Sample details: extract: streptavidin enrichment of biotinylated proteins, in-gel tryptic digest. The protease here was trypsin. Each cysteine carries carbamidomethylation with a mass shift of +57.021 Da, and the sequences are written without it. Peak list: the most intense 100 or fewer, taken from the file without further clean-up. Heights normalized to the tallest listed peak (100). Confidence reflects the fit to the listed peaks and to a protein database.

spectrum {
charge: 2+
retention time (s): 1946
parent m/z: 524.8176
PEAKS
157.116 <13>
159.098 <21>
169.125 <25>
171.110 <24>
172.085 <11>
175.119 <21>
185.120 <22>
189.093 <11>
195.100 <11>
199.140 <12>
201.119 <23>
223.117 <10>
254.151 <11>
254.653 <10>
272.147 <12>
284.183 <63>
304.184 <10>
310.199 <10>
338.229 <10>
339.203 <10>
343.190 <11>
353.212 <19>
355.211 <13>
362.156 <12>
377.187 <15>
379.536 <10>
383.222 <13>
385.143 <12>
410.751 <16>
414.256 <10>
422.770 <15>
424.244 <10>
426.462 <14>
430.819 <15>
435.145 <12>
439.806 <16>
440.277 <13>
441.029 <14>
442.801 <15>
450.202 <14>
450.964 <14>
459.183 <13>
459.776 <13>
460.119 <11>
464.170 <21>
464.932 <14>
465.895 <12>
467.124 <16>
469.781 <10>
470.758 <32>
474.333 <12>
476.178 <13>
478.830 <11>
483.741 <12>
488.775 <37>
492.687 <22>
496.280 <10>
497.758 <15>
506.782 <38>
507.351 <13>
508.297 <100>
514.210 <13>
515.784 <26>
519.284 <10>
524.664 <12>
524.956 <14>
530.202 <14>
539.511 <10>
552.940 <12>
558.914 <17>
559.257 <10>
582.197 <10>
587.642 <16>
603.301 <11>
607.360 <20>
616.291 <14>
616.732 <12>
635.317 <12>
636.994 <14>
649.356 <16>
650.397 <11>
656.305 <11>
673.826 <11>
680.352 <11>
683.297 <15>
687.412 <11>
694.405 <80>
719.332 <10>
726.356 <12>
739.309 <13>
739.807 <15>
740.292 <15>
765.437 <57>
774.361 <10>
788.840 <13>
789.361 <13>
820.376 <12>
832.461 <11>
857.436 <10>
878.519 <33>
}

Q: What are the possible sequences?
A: GLLASVPVHR (99%)

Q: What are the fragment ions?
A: 171.110 -> b2, 175.119 -> y1, 304.184 -> y5++, 383.222 -> y7++, 508.297 -> y4, 607.360 -> y5, 694.405 -> y6, 765.437 -> y7, 878.519 -> y8

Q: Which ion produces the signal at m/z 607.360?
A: The ion observed at m/z 607.360 is y5. It represents the last 5 residues (VPVHR), charge 1+.

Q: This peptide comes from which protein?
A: WD domain, G-beta repeat-containing protein (TGME49_311400, S8GCI0), residues 165 to 174.

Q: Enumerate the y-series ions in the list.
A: y1, y4, y5, y6, y7 and y8.